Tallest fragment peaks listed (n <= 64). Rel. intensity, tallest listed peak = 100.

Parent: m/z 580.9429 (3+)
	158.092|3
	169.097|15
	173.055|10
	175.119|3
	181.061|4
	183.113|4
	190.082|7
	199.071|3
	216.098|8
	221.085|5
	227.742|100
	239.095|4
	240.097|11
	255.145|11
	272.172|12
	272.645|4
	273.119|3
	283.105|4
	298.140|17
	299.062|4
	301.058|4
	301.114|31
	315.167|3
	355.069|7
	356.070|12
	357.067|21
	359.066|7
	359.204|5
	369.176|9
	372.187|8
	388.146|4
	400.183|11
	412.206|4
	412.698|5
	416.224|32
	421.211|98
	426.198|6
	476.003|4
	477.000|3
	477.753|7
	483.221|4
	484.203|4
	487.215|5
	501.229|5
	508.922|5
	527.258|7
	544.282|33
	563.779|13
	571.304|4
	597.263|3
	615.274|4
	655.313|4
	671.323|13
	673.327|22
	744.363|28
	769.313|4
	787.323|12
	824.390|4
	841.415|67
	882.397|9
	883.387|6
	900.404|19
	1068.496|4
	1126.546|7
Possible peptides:
1. GDQVSQN(+0.98)GLPAEQGSPR (98%)
Modified residues: deamidation on N7
Elemental formula: C70H113N23O29
Calculated mass: 1739.8075 Da
Precursor error: -0.3 ppm
Matched intensity: 71%
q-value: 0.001
Neutral mass: 1739.807 Da
Order not fixed by the main ion series: G1-D2, N7-G8
Fragment matches:
m/z 175.119: y1
m/z 272.172: y2
m/z 359.204: y3
m/z 416.224: y4
m/z 544.282: y5
m/z 272.645: y5 2+
m/z 673.327: y6
m/z 744.363: y7
m/z 841.415: y8
m/z 421.211: y8 2+
m/z 477.753: y9 2+
m/z 1126.546: y11
m/z 563.779: y11 2+
m/z 671.323: y13 2+
m/z 173.055: b2
m/z 301.114: b3
m/z 400.183: b4
m/z 487.215: b5
m/z 615.274: b6
m/z 787.323: b8
m/z 900.404: b9
m/z 1068.496: b11
m/z 158.092: y1-NH3
m/z 255.145: y2-NH3
m/z 527.258: y5-NH3
m/z 655.313: y6-H2O
m/z 824.390: y8-NH3
m/z 412.206: y8-H2O 2+
m/z 412.698: y8-NH3 2+
m/z 283.105: b3-H2O
m/z 597.263: b6-H2O
m/z 769.313: b8-H2O
m/z 882.397: b9-H2O
m/z 273.119: a3
m/z 372.187: a4
m/z 169.097: PA internal
m/z 216.098: SQ internal
m/z 298.140: PAE internal
m/z 315.167: QVS internal
m/z 388.146: SQN(+0.98)G internal
m/z 426.198: PAEQ internal
m/z 483.221: PAEQG internal

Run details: Digestion enzyme: trypsin. Ion dissociation was performed by HCD.